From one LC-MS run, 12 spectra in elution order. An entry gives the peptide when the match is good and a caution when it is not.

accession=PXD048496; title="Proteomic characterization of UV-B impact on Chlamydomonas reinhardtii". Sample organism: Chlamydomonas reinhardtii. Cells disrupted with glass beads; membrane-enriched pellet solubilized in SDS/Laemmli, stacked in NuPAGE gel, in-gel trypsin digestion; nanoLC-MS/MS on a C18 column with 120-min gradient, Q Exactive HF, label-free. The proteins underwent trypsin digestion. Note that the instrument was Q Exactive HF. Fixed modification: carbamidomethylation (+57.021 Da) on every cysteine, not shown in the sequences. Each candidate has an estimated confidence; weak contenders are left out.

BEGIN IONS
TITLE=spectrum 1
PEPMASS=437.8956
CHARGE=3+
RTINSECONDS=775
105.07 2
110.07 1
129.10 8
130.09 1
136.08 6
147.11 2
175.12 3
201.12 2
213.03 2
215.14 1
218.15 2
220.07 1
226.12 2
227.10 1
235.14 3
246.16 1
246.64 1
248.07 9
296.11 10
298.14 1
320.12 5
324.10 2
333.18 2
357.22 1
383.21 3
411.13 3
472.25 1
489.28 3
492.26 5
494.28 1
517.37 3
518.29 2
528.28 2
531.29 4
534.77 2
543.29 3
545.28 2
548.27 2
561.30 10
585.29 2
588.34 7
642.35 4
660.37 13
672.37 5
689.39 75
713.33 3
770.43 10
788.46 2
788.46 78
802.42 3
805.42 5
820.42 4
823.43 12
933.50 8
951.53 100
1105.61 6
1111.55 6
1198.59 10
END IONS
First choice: ISCYVTVRGEK
Confidence: 0.99
Annotated peaks: y1-H2O at 129.10, y1-NH3 at 130.09, imm(Y) at 136.08, y1 at 147.11, b2 at 201.12, int SC-CO at 220.07, int SC at 248.07, int CY-CO at 296.11, int CY at 324.10, y3 at 333.18, int TVR at 357.22, int SCY at 411.13, y4-NH3 at 472.25, y4 at 489.28, y5 at 588.34, y6-NH3 at 672.37, y6 at 689.39, y7 at 788.46, y8 at 951.53, y9 at 1111.55, y10 at 1198.59

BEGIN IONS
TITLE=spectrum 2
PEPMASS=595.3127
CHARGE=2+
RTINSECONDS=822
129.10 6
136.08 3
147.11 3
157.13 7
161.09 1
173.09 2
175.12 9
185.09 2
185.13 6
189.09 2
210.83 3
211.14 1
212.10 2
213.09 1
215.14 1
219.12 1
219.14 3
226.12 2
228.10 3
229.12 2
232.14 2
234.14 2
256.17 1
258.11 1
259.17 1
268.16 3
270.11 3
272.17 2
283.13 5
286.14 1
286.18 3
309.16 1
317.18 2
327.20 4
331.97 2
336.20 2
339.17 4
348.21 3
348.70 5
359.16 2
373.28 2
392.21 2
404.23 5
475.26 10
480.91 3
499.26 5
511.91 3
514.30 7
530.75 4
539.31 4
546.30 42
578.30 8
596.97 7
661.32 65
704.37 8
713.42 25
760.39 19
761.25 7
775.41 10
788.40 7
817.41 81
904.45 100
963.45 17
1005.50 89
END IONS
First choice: ALTSGVDAATAGR
Confidence: 0.99
Annotated peaks: a2 at 157.13, int TS-CO at 161.09, int AT at 173.09, y1 at 175.12, b2 at 185.13, int TS at 189.09, int LT at 215.14, y2 at 232.14, int DAA at 258.11, b3-H2O at 268.16, b3 at 286.18, y4 at 404.23, y5 at 475.26, y6 at 546.30, y7 at 661.32, y8 at 760.39, y9 at 817.41, y10 at 904.45, y11 at 1005.50

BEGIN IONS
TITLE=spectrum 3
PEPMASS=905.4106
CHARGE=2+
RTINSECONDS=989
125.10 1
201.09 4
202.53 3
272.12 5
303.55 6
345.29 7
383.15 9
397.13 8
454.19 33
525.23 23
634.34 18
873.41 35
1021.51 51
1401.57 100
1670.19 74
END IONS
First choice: (pyro)-QAAEAAEAGGHEAAAGM(ox)LR
Confidence: 0.60
Annotated peaks: int AAE at 272.12, b4 at 383.15, b5 at 454.19, b6 at 525.23, y6 at 634.34, prec-CH4SO²⁺ at 873.41, y11-CH4SO at 1021.51

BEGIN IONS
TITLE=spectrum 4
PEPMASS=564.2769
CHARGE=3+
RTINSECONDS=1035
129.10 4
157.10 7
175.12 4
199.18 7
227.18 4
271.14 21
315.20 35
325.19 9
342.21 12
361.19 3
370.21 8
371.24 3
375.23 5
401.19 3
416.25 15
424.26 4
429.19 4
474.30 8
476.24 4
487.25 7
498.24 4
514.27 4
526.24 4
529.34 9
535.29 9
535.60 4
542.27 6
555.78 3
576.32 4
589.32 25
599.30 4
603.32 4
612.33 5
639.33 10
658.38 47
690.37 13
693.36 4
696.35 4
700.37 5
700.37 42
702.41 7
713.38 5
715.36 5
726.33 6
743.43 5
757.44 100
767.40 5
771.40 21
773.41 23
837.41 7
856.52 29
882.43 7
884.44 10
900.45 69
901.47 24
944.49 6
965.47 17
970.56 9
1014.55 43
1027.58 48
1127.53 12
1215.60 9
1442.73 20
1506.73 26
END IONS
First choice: SPGYAHLQM(ox)TDVISR
Confidence: 0.90
Annotated peaks: a2 at 157.10, y1 at 175.12, y3 at 375.23, y4 at 474.30, y5 at 589.32, y10-H2O²⁺ at 599.30, y6 at 690.37, y7-CH4SO at 773.41, y7 at 837.41, y8-CH4SO at 901.47, y8 at 965.47, y9-CH4SO at 1014.55, y10 at 1215.60, y13-CH4SO at 1442.73, y13 at 1506.73
Probably mixed in: VGNVVEITPAK (2+), giving b3 at 271.14, y3 at 315.20, b4 at 370.21, y4 at 416.25, y5 at 529.34, y6 at 658.38, y7 at 757.44, y10 at 1027.58

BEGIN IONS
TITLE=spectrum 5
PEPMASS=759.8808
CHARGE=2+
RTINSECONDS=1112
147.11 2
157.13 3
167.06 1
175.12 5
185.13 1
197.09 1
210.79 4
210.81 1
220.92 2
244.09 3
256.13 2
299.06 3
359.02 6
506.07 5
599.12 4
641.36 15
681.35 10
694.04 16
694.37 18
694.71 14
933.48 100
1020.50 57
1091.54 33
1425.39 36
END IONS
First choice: AIGDAASPEYAVAQR
Confidence: 0.90
Annotated peaks: a2 at 157.13, y1 at 175.12, b2 at 185.13, int GDA at 244.09, y8 at 933.48, y9 at 1020.50, y10 at 1091.54

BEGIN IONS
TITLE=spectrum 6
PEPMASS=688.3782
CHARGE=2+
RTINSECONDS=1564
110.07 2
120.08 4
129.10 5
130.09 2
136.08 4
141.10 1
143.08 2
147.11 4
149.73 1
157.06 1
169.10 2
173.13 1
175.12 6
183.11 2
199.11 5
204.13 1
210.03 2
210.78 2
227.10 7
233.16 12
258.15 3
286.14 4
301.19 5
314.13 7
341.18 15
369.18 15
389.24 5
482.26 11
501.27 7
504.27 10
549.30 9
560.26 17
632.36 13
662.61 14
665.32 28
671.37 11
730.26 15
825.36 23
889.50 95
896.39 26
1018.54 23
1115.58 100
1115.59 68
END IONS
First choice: FIPESIGKDIEK
Confidence: 0.99
Annotated peaks: imm(F) at 120.08, y1-H2O at 129.10, y1-NH3 at 130.09, y1 at 147.11, int PE-CO at 199.11, int PE at 227.10, a2 at 233.16, y2-H2O at 258.15, int PES at 314.13, y3 at 389.24, y4 at 504.27, y10-H2O²⁺ at 549.30, y5 at 632.36, y6-H2O at 671.37, y8 at 889.50, y9 at 1018.54, y10 at 1115.59

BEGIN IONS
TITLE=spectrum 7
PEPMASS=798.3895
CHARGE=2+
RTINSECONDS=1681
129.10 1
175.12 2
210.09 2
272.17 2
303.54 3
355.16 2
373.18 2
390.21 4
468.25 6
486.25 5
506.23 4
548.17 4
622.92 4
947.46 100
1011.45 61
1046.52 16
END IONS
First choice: LGDTVVPM(ox)YVDQSR
Confidence: 0.90
Annotated peaks: y1 at 175.12, y3-NH3 at 373.18, y3 at 390.21, b5-H2O at 468.25, b5 at 486.25, y8²⁺ at 506.23, y8-CH4SO at 947.46, y8 at 1011.45, y9-CH4SO at 1046.52

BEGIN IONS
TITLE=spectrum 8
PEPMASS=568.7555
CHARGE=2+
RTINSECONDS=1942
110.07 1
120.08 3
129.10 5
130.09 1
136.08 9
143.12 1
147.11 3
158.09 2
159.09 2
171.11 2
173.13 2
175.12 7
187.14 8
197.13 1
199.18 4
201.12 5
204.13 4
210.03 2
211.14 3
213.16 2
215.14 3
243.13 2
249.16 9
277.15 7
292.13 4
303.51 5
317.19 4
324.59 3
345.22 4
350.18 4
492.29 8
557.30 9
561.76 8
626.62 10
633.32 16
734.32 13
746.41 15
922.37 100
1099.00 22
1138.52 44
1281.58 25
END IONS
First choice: TLGMDWEER
Confidence: 0.85
Annotated peaks: y1-NH3 at 158.09, imm(W) at 159.09, y1 at 175.12, a2 at 187.14, b2-H2O at 197.13, b2 at 215.14, y5 at 734.32, y7 at 922.37

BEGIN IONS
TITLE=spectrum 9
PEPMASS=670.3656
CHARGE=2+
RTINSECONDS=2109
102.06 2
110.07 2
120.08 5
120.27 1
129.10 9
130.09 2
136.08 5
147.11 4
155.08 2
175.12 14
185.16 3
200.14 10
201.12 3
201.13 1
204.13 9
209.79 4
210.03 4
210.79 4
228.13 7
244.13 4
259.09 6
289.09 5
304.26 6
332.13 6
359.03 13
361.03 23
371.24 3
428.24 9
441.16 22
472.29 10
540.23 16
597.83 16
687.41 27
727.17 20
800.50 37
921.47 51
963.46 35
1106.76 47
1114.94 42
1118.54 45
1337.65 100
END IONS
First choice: (pyro)-QAEEVLKQVQGK
Confidence: 0.90
Annotated peaks: imm(E) at 102.06, y1-H2O at 129.10, y1-NH3 at 130.09, y1 at 147.11, a2 at 155.08, y2 at 204.13, b4 at 441.16, b5 at 540.23, y6 at 687.41, y7 at 800.50

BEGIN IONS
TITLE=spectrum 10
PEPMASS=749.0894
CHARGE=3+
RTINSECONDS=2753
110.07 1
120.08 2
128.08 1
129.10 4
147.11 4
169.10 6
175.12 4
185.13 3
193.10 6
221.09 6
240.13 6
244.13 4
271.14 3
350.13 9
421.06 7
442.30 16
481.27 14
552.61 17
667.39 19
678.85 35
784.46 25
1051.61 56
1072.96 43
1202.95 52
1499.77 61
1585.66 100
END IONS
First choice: ALATAAAAATAPAAAPAVAAAEPVVK
Confidence: 0.60
Annotated peaks: y1-H2O at 129.10, y1 at 147.11, b2 at 185.13, int APA at 240.13, y4 at 442.30, b6-H2O at 481.27, y8 at 784.46, y11 at 1051.61

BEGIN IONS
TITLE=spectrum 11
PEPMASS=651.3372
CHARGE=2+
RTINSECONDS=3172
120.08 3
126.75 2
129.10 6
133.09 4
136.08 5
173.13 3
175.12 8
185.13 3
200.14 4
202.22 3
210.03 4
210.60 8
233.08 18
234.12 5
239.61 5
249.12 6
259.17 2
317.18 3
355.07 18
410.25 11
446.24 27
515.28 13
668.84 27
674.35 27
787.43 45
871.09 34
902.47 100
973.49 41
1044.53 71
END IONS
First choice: SGLAADLVEAAER
Confidence: 0.99
Annotated peaks: y1 at 175.12, int LA at 185.13, y4 at 446.24, y6 at 674.35, y7 at 787.43, y8 at 902.47, y9 at 973.49, y10 at 1044.53

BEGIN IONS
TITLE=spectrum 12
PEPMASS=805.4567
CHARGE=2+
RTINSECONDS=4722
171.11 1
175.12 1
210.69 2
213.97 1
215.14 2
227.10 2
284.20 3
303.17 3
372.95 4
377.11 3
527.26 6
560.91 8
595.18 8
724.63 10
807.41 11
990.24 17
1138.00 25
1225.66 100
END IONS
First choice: AVLTPEIWQGVLQR
Confidence: 0.90
Annotated peaks: b2 at 171.11, y1 at 175.12, int LT at 215.14, b3 at 284.20, y2 at 303.17, y10 at 1225.66